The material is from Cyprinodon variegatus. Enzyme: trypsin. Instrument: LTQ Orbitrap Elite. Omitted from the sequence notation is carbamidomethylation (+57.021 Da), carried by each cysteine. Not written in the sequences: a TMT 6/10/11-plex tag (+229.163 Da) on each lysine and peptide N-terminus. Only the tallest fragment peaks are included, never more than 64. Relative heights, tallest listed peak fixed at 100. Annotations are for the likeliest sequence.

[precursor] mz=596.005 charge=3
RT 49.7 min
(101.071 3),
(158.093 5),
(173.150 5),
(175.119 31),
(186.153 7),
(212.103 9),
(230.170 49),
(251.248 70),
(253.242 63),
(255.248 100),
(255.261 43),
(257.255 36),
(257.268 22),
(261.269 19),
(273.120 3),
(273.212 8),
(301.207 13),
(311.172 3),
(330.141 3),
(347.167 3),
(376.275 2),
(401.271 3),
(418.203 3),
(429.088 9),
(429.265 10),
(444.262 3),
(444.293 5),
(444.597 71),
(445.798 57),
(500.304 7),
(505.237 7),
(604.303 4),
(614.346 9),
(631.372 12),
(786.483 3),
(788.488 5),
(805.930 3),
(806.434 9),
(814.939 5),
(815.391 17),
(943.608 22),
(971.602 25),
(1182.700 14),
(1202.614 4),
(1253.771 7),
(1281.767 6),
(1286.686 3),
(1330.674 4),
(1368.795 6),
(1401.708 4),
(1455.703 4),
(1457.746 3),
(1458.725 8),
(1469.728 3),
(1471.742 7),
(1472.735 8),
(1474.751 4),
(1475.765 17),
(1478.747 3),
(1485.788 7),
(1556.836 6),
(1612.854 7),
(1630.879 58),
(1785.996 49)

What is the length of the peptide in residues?
A total of 13 residues.

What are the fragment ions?
y(1) +R 175.119; y(3) +GD 347.167; y(4) +A 418.203; y(5) +S 505.237; y(6) +V 604.303; y(8) +PN 815.391; y(10) +NK 1286.686; y(12) +QA 1485.788; b(1) +A 301.207; b(2) +Q 429.265; b(3) +A 500.304; b(4) +N 614.346; b(5) +K 971.602; b(7) +PN 1182.700; b(8) +V 1281.767; b(9) +S 1368.795; b(12)^2 +AGD 806.434; y(1)-17 158.093; y(2)-17 273.120; y(3)-17 330.141; a(1) 273.212; a(2) 401.271; a(5) 943.608; a(8) 1253.771; parent 1785.996; Q immonium 101.071; tag ion 230.170

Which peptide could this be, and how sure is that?
AQANKPNVSAGDR, 0.99

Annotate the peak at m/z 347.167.
Ion y(3) is the peak at m/z 347.167: the last 3 residues (GDR), charge 1+.